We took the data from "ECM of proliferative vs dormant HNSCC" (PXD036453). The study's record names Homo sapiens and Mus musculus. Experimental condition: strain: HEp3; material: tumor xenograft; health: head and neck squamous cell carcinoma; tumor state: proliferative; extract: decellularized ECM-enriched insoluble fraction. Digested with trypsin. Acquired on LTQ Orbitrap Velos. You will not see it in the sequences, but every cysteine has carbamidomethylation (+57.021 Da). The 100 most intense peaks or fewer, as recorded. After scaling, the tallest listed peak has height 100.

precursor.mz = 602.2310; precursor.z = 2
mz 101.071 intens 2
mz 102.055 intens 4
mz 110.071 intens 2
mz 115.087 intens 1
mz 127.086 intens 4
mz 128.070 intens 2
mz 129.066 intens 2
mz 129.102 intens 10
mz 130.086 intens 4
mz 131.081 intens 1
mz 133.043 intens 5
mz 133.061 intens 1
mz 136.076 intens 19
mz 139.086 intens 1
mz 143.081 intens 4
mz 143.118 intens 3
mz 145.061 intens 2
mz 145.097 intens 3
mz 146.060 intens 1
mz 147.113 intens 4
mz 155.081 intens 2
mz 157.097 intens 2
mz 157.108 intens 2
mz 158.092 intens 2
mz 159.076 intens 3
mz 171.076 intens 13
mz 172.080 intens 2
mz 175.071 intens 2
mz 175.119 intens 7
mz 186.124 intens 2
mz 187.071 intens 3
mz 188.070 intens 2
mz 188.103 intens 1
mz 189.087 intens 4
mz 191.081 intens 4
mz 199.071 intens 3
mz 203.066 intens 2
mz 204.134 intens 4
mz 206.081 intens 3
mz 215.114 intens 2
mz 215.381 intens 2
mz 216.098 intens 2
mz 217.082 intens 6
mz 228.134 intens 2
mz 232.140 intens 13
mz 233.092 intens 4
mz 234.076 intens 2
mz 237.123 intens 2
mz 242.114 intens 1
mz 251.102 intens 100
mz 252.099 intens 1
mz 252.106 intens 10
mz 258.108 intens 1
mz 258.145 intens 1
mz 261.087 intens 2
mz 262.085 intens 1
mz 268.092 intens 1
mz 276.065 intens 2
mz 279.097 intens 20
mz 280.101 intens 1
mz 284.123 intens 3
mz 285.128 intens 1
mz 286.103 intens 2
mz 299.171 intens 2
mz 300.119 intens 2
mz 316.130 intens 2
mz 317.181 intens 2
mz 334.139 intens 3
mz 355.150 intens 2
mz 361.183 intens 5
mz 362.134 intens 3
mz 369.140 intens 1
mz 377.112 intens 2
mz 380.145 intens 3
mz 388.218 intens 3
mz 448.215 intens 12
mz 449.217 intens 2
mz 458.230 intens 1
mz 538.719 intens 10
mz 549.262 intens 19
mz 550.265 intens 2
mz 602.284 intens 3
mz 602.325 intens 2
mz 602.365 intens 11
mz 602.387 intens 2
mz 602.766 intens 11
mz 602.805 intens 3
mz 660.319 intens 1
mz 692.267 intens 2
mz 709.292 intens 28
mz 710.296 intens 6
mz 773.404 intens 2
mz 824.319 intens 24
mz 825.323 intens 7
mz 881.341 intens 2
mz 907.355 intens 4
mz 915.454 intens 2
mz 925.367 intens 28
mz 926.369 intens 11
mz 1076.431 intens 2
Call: N[+0.9840]YTDCTSEGR [very high]
PTMs: deamidation on N1; Theoretical neutral mass: 1202.4510 Da; Bonds covered: 8 of 9; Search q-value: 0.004; Neutral mass: 1202.447 Da; Stretches of unproven order: N1-Y2
Annotated peaks:
ion	m/z
Imm-E	102.055
Imm-C(cam)	133.043
Imm-Y	136.076
y_1-H2O	157.108
y_1-NH3	158.092
EG-CO internal	159.076
TS-H2O internal	171.076
TS-H2O internal isotope	172.080
y_1	175.119
EG internal	187.071
TS internal	189.087
TD-H2O internal	199.071
y_2-NH3	215.114
TD internal	217.082
y_2	232.140
a_2	251.102
a_2 isotope	252.106
b_2-H2O	261.087
CT internal	262.085
DC internal	276.065
b_2	279.097
b_2 isotope	280.101
y_6++	355.150
y_3	361.183
b_3-H2O	362.134
TDC internal	377.112
b_3	380.145
y_4	448.215
y_4 isotope	449.217
y_5	549.262
y_5 isotope	550.265
y_6-NH3	692.267
y_6	709.292
y_6 isotope	710.296
y_7	824.319
y_7 isotope	825.323
y_8-H2O	907.355
y_8	925.367
y_8 isotope	926.369